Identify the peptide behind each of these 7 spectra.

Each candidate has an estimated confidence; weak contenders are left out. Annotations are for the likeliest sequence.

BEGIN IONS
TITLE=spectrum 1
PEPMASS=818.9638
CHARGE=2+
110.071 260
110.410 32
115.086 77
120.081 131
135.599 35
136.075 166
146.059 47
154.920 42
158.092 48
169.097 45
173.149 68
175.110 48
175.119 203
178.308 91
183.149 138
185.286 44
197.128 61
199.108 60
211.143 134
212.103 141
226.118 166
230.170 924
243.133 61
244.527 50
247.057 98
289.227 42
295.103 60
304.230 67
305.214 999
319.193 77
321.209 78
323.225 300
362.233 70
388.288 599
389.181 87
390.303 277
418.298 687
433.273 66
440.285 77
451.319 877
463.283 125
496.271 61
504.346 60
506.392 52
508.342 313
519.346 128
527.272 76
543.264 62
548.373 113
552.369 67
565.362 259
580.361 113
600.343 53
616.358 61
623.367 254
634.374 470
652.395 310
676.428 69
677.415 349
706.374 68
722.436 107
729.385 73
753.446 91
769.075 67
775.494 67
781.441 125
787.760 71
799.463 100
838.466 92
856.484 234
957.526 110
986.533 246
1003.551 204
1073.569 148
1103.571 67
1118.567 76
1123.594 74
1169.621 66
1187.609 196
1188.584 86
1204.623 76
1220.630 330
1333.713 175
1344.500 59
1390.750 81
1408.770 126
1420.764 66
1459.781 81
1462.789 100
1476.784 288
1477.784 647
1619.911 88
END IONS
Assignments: 451.319 is y1 +K[+304.2071] | 565.362 is y2 +N | 652.395 is y3 +S | 799.463 is y4 +F | 856.484 is y5 +G | 1003.551 is y6 +F | 418.298 is b1 +[+304.2071]-L | 519.346 is b2 +T | 634.374 is b3 +D | 781.441 is b4 +F | 838.466 is b5 +G | 986.533 is y6-17 | 616.358 is b3-18 | 390.303 is a1 | 753.446 is a4 | 120.081 is Imm-F | 305.214 is intact tag
Top candidate: [+304.2071]-LTDFGFSNK[+304.2071] (99%)
Theoretical neutral mass: 1635.9118 Da

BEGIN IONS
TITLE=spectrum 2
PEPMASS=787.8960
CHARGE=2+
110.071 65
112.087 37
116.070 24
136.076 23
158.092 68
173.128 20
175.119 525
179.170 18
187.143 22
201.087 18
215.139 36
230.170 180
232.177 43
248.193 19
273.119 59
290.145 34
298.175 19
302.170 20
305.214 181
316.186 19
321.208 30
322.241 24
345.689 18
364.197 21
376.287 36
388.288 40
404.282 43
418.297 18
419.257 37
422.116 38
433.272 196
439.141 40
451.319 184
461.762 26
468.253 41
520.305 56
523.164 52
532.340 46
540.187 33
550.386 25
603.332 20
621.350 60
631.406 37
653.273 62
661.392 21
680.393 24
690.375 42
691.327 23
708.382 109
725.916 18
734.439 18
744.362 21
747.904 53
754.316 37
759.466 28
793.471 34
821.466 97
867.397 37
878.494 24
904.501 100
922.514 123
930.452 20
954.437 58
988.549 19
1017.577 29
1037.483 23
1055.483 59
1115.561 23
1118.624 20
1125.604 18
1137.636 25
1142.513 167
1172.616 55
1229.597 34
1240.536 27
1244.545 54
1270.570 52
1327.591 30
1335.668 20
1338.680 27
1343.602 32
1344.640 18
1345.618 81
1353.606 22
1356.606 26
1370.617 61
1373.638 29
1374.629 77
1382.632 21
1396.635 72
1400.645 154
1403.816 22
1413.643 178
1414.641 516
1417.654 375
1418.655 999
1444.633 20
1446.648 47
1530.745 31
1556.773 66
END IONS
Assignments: 175.119 is y1 +R | 290.145 is y2 +D | 439.141 is y3 +C[+45.9877] | 540.187 is y4 +T | 653.273 is y5 +L | 754.316 is y6 +T | 867.397 is y7 +L | 954.437 is y8 +S | 1055.483 is y9 +T | 1142.513 is y10 +S | 433.272 is b1 +[+304.2071]-Q | 520.305 is b2 +S | 621.350 is b3 +T | 708.382 is b4 +S | 821.466 is b5 +L | 922.514 is b6 +T | 158.092 is y1-17 | 273.119 is y2-17 | 422.116 is y3-17 | 523.164 is y4-17 | 1037.483 is y9-18 | 603.332 is b3-18 | 690.375 is b4-18 | 904.501 is b6-18 | 1017.577 is b7-18 | 1118.624 is b8-18 | 793.471 is a5 | 298.175 is int TLT-18 | 302.170 is int TSL | 316.186 is int TLT | 112.087 is Imm-R-17 | 305.214 is intact tag
Top candidate: [+304.2071]-QSTSLTLTC[+45.9877]DR (90%)

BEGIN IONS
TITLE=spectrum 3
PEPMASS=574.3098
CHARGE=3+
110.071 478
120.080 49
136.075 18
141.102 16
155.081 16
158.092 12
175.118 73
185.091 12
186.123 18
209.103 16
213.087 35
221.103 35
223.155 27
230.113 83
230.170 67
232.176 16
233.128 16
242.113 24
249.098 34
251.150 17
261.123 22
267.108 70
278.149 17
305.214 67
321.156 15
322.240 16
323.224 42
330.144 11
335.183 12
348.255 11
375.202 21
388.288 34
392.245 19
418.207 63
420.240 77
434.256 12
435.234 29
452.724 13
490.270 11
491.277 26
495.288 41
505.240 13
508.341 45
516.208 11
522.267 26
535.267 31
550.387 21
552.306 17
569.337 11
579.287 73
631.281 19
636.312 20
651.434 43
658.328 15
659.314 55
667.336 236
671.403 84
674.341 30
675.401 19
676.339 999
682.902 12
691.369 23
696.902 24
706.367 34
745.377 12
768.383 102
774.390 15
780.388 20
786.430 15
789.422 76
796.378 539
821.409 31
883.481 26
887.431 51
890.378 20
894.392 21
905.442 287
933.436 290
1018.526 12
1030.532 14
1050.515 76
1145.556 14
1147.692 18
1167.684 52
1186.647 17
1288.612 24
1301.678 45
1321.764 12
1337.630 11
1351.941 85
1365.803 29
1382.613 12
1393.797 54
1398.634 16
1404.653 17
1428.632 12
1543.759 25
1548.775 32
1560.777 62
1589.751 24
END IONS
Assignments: 508.341 is y2 +GK[+304.2071] | 671.403 is y3 +Y | 786.430 is y4 +D | 883.481 is y5 +P | 1186.647 is y7 +RF | 1301.678 is y8 +D | 420.240 is b1 +[+304.2071]-D | 535.267 is b2 +D | 691.369 is b3 +R | 1050.515 is b6 +FPD | 674.341 is b3-17 | 821.409 is b4-17 | 392.245 is a1 | 120.080 is Imm-F | 136.075 is Imm-Y | 305.214 is intact tag
Top candidate: [+304.2071]-DDRFPDYGK[+304.2071] (90%)
Theoretical neutral mass: 1719.9077 Da

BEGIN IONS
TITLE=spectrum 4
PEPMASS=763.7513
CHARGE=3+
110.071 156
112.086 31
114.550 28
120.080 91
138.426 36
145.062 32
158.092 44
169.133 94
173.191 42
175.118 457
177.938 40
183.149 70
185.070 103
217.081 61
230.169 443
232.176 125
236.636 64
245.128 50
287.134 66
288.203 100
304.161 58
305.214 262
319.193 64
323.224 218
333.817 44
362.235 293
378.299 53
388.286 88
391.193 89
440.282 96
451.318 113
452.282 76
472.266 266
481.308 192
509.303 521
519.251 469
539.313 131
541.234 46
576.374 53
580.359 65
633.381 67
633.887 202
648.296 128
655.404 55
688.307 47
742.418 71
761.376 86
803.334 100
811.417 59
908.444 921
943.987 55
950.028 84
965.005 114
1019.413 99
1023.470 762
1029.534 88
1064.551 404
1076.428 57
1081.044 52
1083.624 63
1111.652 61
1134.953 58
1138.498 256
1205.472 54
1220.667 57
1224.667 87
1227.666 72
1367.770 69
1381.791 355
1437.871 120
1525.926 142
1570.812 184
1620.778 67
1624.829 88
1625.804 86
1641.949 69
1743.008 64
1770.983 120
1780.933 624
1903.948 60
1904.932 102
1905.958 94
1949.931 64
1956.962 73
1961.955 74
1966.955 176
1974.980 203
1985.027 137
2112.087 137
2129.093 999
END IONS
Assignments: 175.118 is y1 +R | 304.161 is y2 +E | 391.193 is y3 +S | 519.251 is y4 +Q | 648.296 is y5 +E | 761.376 is y6 +L | 908.444 is y7 +F | 1023.470 is y8 +D | 1138.498 is y9 +D | 1570.812 is y10 +K[+304.2071] | 1780.933 is y12 +PI | 362.235 is b1 +[+304.2071]-G | 509.303 is b2 +F | 576.374 is b5^2 +PIK[+304.2071] | 633.887 is b6^2 +D | 1381.791 is b7 +D | 1641.949 is b9 +FL | 1770.983 is b10 +E | 950.028 is b11^2 +Q | 158.092 is y1-17 | 287.134 is y2-17 | 481.308 is a2 | 217.081 is int SE | 245.128 is int FP | 112.086 is Imm-R-17 | 120.080 is Imm-F | 305.214 is intact tag
Top candidate: [+304.2071]-GFPIK[+304.2071]DDFLEQSER (99%)
Theoretical neutral mass: 2288.2298 Da

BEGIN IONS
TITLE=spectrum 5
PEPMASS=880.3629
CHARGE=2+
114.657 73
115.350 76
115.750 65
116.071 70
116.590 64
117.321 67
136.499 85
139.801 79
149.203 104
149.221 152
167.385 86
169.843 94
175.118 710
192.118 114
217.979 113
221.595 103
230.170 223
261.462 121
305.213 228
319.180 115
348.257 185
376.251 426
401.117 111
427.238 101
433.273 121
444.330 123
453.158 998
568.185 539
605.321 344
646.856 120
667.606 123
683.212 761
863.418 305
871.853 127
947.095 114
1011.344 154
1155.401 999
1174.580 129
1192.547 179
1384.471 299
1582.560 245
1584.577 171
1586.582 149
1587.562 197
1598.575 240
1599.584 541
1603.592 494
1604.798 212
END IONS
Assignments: 175.118 is y1 +R | 453.158 is y3 +C[+45.9877]E | 568.185 is y4 +D | 683.212 is y5 +D | 1011.344 is y8 +NVD | 1155.401 is y10 +SG | 1384.471 is y13 +GGD | 376.251 is b1 +[+304.2071]-A | 433.273 is b2 +G | 605.321 is b4 +GD | 863.418 is b7 +SGN | 1192.547 is b10 +VDD | 348.257 is a1 | 871.853 is precursor-17^2 | 305.213 is intact tag
Top candidate: [+304.2071]-AGGDSGNVDDDC[+45.9877]ER (90%)

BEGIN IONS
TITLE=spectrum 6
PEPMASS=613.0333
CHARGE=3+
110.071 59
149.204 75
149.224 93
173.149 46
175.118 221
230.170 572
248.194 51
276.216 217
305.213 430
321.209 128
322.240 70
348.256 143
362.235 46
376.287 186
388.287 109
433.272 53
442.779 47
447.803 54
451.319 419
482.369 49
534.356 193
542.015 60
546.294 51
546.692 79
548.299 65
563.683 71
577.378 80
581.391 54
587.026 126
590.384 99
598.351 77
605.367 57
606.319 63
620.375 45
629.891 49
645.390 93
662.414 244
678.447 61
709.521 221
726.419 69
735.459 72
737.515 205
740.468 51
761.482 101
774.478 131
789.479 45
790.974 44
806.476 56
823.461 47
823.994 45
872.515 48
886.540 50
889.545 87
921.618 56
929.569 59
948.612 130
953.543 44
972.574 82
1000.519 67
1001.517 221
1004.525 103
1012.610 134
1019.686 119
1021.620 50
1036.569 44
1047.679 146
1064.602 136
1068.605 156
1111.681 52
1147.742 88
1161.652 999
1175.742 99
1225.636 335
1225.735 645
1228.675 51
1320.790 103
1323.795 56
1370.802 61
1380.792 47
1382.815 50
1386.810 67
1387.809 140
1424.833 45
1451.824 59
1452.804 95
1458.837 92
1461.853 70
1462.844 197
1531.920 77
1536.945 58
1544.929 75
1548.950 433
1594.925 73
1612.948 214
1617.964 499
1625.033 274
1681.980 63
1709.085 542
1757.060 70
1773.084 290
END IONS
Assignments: 451.319 is y1 +K[+304.2071] | 598.351 is y2 +M[+15.9949] | 726.419 is y3 +Q | 953.543 is y5 +QV | 737.515 is b1 +[+304.2071]-K[+304.2071] | 442.779 is b2^2 +M[+15.9949] | 1012.610 is b3 +Q | 1111.681 is b4 +V | 620.375 is b5^2 +Q | 534.356 is y2-64 | 662.414 is y3-64 | 761.482 is y4-64 | 889.545 is y5-64 | 948.612 is b3-64 | 1047.679 is b4-64 | 1175.742 is b5-64 | 709.521 is a1 | 305.213 is intact tag
Top candidate: [+304.2071]-K[+304.2071]M[+15.9949]QVQM[+15.9949]K[+304.2071] (90%)
Theoretical neutral mass: 1836.0783 Da

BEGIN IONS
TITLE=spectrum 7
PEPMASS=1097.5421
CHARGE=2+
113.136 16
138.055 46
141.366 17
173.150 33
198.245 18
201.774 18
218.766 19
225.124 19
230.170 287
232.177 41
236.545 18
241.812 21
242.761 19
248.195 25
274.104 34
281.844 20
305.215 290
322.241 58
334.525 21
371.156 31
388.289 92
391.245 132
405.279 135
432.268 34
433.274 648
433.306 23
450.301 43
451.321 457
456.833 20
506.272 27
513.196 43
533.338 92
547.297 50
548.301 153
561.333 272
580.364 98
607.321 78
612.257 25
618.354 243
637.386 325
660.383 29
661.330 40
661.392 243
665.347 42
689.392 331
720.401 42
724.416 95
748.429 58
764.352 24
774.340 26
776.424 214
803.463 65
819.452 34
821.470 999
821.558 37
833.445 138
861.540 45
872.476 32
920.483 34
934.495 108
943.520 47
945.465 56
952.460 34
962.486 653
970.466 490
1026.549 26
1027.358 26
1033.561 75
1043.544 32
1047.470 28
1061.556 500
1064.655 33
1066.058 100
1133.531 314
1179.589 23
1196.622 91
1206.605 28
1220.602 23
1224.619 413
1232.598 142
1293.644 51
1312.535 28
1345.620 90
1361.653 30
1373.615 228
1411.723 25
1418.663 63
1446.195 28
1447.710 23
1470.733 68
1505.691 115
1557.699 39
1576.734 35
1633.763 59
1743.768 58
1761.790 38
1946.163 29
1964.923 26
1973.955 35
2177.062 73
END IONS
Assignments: 451.321 is y1 +K[+304.2071] | 580.364 is y2 +E | 637.386 is y3 +G | 724.416 is y4 +S | 821.470 is y5 +P | 970.466 is y6 +C[+45.9877] | 1133.531 is y7 +Y | 1232.598 is y8 +V | 1361.653 is y9 +E | 1418.663 is y10 +G | 1505.691 is y11 +S | 1576.734 is y12 +A | 1633.763 is y13 +G | 433.274 is b1 +[+304.2071]-Q | 561.333 is b2 +Q | 618.354 is b3 +G | 689.392 is b4 +A | 776.424 is b5 +S | 833.445 is b6 +G | 962.486 is b7 +E | 1061.556 is b8 +V | 1224.619 is b9 +Y | 1373.615 is b10 +C[+45.9877] | 1557.699 is b12 +PS | 1743.768 is b14 +GE | 803.463 is y5-18 | 952.460 is y6-18 | 945.465 is b7-17 | 1043.544 is b8-18 | 1206.605 is b9-18 | 405.279 is a1 | 533.338 is a2 | 661.392 is a4 | 748.429 is a5 | 934.495 is a7 | 1033.561 is a8 | 1196.622 is a9 | 1345.620 is a10 | 274.104 is int SGE | 371.156 is int PSGE | 305.215 is intact tag
Top candidate: [+304.2071]-QQGASGEVYC[+45.9877]PSGEK[+304.2071] (90%)

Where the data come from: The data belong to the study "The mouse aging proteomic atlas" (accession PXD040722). Sample from Mus musculus. Enzymatic digestion was performed using trypsin. Note that the instrument was Orbitrap Fusion Lumos.